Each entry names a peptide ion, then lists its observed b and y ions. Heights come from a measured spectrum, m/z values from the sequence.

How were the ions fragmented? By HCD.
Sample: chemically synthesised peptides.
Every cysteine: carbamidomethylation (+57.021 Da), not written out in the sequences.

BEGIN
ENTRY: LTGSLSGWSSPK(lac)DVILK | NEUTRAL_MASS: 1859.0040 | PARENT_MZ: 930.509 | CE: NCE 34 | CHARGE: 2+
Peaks
147.1128 (35) (y1);
215.1390 (35) (b2);
260.1969 (29) (y2);
272.1605 (18) (b3);
359.1925 (29) (b4);
373.2809 (22) (y3);
472.2766 (8) (b5);
472.3493 (25) (y4);
559.3086 (6) (b6);
587.3763 (23) (y5);
616.3301 (7) (b7);
802.4094 (4) (b8);
884.5452 (77) (y7);
889.4414 (12) (b9);
971.5771 (56) (y8);
1058.6093 (100) (y9);
1244.6885 (34) (y10);
1301.7100 (71) (y11);
1388.7421 (77) (y12);
1501.8260 (12) (y13);
1645.8795 (13) (y15)
END

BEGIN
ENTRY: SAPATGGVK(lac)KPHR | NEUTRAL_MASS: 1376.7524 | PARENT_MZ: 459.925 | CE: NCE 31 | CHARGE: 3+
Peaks
159.0764 (50) (b2);
175.1190 (34) (y1);
205.1190 (5) (y3++);
256.1292 (2) (b3);
269.1664 (5) (y4++);
312.1779 (5) (y2);
327.1663 (4) (b4);
369.2245 (11) (y5++);
409.2306 (81) (y3);
418.7587 (5) (y6++);
447.2694 (10) (y7++);
475.7802 (29) (y8++);
526.3040 (100) (y9++);
537.3256 (20) (y4);
561.8226 (88) (y10++);
610.3489 (94) (y11++);
645.8675 (2) (y12++);
737.4417 (13) (y5);
836.5101 (2) (y6);
841.4414 (1) (b9);
893.5316 (1) (y7);
950.5530 (13) (y8);
1051.6007 (7) (y9);
1122.6378 (1) (y10)
END

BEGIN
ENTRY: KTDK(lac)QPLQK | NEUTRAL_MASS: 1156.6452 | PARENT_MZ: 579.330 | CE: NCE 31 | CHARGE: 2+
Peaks
147.1128 (100) (y1);
230.1499 (6) (b2);
275.1714 (43) (y2);
337.1794 (19) (b5++);
345.1768 (12) (b3);
385.7058 (17) (b6++);
388.2554 (4) (y3);
464.7585 (2) (y7++);
485.3082 (38) (y4);
613.3668 (8) (y5);
673.3515 (29) (b5);
770.4043 (62) (b6);
813.4828 (9) (y6);
883.4883 (33) (b7);
928.5098 (14) (y7);
1011.5469 (6) (b8);
1029.5575 (25) (y8)
END

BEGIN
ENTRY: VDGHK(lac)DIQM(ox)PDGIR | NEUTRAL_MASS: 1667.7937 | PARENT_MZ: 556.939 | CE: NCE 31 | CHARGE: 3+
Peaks
175.1190 (7) (y1);
205.0951 (1) (b4++);
215.1026 (2) (b2);
279.1557 (5) (y5++);
288.2030 (1) (y2);
345.2245 (7) (y3);
352.6734 (3) (y6++);
362.6667 (2) (b6++);
460.2514 (5) (y4);
473.2448 (1) (y8++);
483.2380 (3) (b8++);
557.3042 (100) (y5);
704.3396 (7) (y6);
724.3260 (4) (b6);
785.3699 (1) (y13++);
832.3982 (2) (y7);
837.4101 (6) (b7);
965.4687 (4) (b8);
1060.5092 (1) (y9);
1112.5040 (1) (b9)
END

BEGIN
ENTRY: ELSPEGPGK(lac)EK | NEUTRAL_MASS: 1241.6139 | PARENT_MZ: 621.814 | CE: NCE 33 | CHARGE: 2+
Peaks
147.1128 (13) (y1);
243.1339 (11) (b2);
330.1660 (10) (b3);
457.2349 (33) (y8++);
484.2402 (5) (b9++);
500.7509 (9) (y9++);
533.2930 (4) (y4);
630.3457 (12) (y5);
687.3672 (35) (y6);
767.3570 (100) (b8);
816.4098 (10) (y7);
913.4625 (34) (y8);
967.4731 (56) (b9);
1000.4946 (13) (y9)
END

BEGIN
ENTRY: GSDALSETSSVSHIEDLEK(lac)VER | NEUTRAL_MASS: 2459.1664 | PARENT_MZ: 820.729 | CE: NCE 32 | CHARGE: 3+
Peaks
145.0608 (4) (b2);
175.1190 (66) (y1);
202.1186 (3) (y3++);
260.0877 (56) (b3);
304.1616 (26) (y2);
331.1248 (57) (b4);
603.3461 (12) (y4);
660.2835 (7) (b7);
670.3463 (23) (y10++);
713.8622 (6) (y11++);
732.3887 (8) (y5);
761.3312 (4) (b8);
806.9125 (6) (y13++);
808.3577 (18) (b16++);
845.4727 (17) (y6);
850.4285 (23) (y14++);
900.9523 (16) (y15++);
935.3953 (2) (b10);
960.4996 (5) (y7);
965.4736 (13) (y16++);
1008.9896 (100) (y17++);
1034.4636 (3) (b11);
1065.5317 (25) (y18++);
1089.5422 (30) (y8);
1101.0503 (11) (y19++);
1158.5637 (9) (y20++);
1202.6263 (18) (y9);
1339.6852 (4) (y10);
1426.7173 (21) (y11);
1525.7856 (2) (y12)
END

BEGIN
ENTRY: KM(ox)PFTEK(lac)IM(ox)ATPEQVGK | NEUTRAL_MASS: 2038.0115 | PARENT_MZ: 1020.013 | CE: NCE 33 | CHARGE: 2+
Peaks
147.1128 (9) (y1);
204.1343 (51) (y2);
276.1376 (39) (b2);
303.2027 (34) (y3);
431.2613 (24) (y4);
520.2588 (3) (b4);
560.3038 (5) (y5);
657.3566 (100) (y6);
758.4043 (25) (y7);
829.4414 (17) (y8);
882.4478 (6) (y15++);
950.4652 (4) (b7);
976.4768 (23) (y9);
1063.5492 (11) (b8);
1089.5609 (19) (y10);
1289.6770 (10) (y11);
1382.6694 (12) (b11);
1519.7672 (8) (y13);
1763.8884 (16) (y15)
END

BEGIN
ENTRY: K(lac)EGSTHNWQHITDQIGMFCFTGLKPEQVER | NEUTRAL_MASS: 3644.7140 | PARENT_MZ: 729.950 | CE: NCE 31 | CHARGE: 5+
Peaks
175.1190 (100) (y1);
276.1278 (8) (b7+++);
304.1616 (2) (y2);
330.1660 (11) (b2);
426.5268 (7) (b10+++);
443.2431 (16) (y7++);
464.2215 (8) (b11+++);
499.7851 (7) (y8++);
506.7278 (7) (b8++);
528.2958 (7) (y9++);
536.2463 (44) (b13+++);
578.8196 (24) (y10++);
578.9326 (6) (b14+++);
600.2920 (1) (y15+++);
635.6344 (15) (b16+++);
639.2865 (35) (b10++);
652.3539 (18) (y11++);
660.3311 (7) (y5);
695.8286 (7) (b11++);
757.3839 (60) (y6);
790.3925 (21) (y20+++);
803.8658 (21) (b13++);
805.9034 (16) (y13++);
867.8951 (64) (b14++);
885.4789 (21) (y7);
924.4372 (16) (b15++);
952.9479 (30) (b16++);
998.5629 (5) (y8);
1012.4483 (2) (b8);
1024.4919 (3) (y25+++);
1055.5844 (22) (y9);
1156.6321 (6) (y10);
1277.5658 (4) (b10);
1390.6498 (8) (b11)
END

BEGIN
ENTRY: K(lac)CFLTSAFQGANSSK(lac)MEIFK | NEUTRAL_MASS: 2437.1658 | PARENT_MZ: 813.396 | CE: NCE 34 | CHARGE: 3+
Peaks
147.1128 (100) (y1);
294.1812 (35) (y2);
434.2359 (32) (y6++);
667.3484 (38) (y5);
954.4965 (42) (y7);
1155.5714 (29) (y9);
1212.5718 (29) (b10);
1283.6300 (30) (y11)
END

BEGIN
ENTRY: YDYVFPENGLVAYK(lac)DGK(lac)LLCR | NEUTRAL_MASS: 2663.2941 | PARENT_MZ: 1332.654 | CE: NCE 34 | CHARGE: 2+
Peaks
175.1190 (32) (y1);
279.0975 (76) (b2);
442.1609 (100) (b3);
541.2293 (13) (b4);
1531.7103 (9) (b13);
1636.8727 (12) (y13)
END